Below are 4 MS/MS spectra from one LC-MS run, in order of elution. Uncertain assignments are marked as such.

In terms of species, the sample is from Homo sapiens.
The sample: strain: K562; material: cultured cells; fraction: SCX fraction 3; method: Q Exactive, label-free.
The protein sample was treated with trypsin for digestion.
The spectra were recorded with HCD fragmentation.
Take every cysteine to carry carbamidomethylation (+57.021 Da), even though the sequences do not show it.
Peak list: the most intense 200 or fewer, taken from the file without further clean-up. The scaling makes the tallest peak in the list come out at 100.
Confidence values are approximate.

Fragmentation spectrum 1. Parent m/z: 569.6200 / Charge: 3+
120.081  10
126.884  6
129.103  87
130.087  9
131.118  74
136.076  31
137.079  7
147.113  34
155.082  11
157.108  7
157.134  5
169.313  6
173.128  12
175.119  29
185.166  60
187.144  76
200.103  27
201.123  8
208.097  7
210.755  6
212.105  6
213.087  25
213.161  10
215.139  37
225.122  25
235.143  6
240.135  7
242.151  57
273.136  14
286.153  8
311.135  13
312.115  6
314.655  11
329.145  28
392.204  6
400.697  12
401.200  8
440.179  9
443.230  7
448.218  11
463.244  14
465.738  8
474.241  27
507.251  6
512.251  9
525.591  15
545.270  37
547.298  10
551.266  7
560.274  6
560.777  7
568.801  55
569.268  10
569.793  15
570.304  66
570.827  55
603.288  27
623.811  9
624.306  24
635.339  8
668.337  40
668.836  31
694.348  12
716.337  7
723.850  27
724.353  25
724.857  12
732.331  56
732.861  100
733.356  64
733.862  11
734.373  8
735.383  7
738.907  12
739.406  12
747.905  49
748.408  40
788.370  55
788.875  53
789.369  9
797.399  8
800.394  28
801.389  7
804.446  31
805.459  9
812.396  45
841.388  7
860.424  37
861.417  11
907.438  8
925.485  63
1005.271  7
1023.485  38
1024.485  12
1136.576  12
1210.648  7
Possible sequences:
* LQEAQLYKEEGNQR isolated at M+1, 90%
Mods: none
Peak assignments:
732.861  y(12)++
733.356  y(12)++ M+1
242.151  b(2)
732.331  y(6)
788.370  y(13)-NH3++
788.875  y(13)-NH3++ M+1
668.337  y(11)++
1023.485  y(8)
860.424  y(7)
136.076  immonium Y
668.836  y(11)++ M+1
175.119  y(1)
329.145  int(QEA)
474.241  y(4)
603.288  y(5)
723.850  y(12)-H2O++
225.122  b(2)-NH3
724.353  y(12)-H2O++ M+1
624.306  y(10)-NH3++
311.135  int(QEA-H2O)
1136.576  y(9)
1024.485  y(8) M+1
724.857  y(12)-H2O++ M+2
733.862  y(12)++ M+2
623.811  y(10)-H2O++
512.251  y(8)++
286.153  y(2)-NH3
157.108  y(1)-H2O
560.777  y(9)-NH3++ M+1
137.079  immonium Y M+1
560.274  y(9)-NH3++

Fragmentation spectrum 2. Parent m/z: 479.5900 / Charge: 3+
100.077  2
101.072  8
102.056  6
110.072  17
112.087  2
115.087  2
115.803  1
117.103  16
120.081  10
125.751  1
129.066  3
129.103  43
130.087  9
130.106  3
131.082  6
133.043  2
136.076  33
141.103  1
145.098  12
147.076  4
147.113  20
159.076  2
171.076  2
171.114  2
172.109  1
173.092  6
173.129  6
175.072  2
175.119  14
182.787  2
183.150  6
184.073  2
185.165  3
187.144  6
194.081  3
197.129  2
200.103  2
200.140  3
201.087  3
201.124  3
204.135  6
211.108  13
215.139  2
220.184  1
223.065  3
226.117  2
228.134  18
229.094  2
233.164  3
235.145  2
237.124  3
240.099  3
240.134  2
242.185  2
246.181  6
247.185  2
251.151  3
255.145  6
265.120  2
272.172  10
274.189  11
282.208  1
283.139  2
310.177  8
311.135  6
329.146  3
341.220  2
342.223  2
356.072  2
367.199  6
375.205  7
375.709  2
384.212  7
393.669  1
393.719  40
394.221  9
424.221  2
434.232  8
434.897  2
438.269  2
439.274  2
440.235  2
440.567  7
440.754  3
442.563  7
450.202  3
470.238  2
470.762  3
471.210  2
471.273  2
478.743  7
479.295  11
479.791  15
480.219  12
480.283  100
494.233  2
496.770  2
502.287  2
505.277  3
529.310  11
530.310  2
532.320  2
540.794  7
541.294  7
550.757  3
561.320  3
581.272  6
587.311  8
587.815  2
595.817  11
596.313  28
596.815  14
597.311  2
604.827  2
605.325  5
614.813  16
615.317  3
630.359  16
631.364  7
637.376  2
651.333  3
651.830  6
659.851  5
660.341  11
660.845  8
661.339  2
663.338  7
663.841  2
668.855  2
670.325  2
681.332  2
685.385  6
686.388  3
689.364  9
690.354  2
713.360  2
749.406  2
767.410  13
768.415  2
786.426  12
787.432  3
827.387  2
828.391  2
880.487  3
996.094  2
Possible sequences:
* VQQAELHTGSLPR isolated at M+1, 65%
* VQQ[+0.9840]AELHTGSLPR, 25%
Peak assignments for the first candidate:
596.313  y(11)-NH3++
228.134  b(2)
110.072  immonium H
630.359  y(6)
175.119  y(1)
596.815  y(11)-NH3++ M+1
211.108  b(2)-NH3
767.410  y(7)
529.310  y(5)
660.341  y(12)-NH3++
595.817  y(11)-H2O++
272.172  y(2)
101.072  immonium Q
660.845  y(12)-NH3++ M+1
375.205  y(7)-H2O++
541.294  y(10)++ M+1
631.364  y(6) M+1
384.212  y(7)++
540.794  y(10)++
311.135  int(QAE-H2O)
102.056  immonium E
255.145  y(2)-NH3
659.851  y(12)-H2O++
605.325  y(11)++ M+1
329.146  int(QAE)
505.277  y(9)++
200.140  a(2)
440.754  y(8)++
768.415  y(7) M+1
668.855  y(12)++
530.310  y(5) M+1
375.709  y(7)-H2O++ M+1
597.311  y(11)-NH3++ M+2
604.827  y(11)++
749.406  y(7)-H2O
112.087  immonium R-NH3

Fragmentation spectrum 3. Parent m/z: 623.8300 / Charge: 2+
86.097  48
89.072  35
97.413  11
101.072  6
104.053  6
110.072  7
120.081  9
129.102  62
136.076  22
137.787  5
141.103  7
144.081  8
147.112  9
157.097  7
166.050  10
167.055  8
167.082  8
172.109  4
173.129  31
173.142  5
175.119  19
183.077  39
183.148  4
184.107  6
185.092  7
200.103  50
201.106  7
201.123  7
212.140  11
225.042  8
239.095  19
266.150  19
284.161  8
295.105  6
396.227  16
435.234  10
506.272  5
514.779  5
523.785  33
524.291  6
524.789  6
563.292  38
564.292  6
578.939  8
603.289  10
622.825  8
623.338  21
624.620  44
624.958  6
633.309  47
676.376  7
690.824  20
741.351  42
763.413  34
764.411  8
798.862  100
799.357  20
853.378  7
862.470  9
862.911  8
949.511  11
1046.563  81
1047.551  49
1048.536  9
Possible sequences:
* AQPSVSLGAPYR isolated at M+1, 90%
Mods: none
Peak assignments:
1046.563  y(10)
200.103  b(2)
86.097  immonium L/I
183.077  b(2)-NH3
563.292  y(5)
763.413  y(7)
523.785  y(10)++
136.076  immonium Y
175.119  y(1)
266.150  int(PSV-H2O)
949.511  y(9)
435.234  y(3)
862.470  y(8)
284.161  int(PSV)
764.411  y(7) M+1
201.106  b(2) M+1
676.376  y(6)
564.292  y(5) M+1
524.789  y(10)++ M+2
101.072  immonium Q
524.291  y(10)++ M+1
506.272  y(4)
514.779  y(10)-H2O++
172.109  a(2)

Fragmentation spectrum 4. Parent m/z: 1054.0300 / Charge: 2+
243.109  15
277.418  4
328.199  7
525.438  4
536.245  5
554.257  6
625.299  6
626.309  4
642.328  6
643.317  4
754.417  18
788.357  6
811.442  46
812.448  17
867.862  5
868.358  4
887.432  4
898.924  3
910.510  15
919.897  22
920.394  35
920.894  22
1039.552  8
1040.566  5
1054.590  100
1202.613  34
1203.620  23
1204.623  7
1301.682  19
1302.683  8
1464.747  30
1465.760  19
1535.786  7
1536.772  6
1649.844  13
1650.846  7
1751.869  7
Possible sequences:
* AGNLTNAYVYEVGPGPGGITR isolated at M+1, 65%
* AGNLTN[+0.9840]AYVYEVGPGPGGITR, 25%
Peak assignments for the first candidate:
811.442  y(9)
1202.613  y(12)
1464.747  y(14)
1203.620  y(12) M+1
1465.760  y(14) M+1
1301.682  y(13)
754.417  y(8)
812.448  y(9) M+1
243.109  b(3)
910.510  y(10)
1649.844  y(16)
1302.683  y(13) M+1
1039.552  y(11)
1204.623  y(12) M+2
1535.786  y(15)
1650.846  y(16) M+1
554.257  b(6)-NH3
625.299  b(7)-NH3
788.357  b(8)-NH3
642.328  b(7)
887.432  b(9)-NH3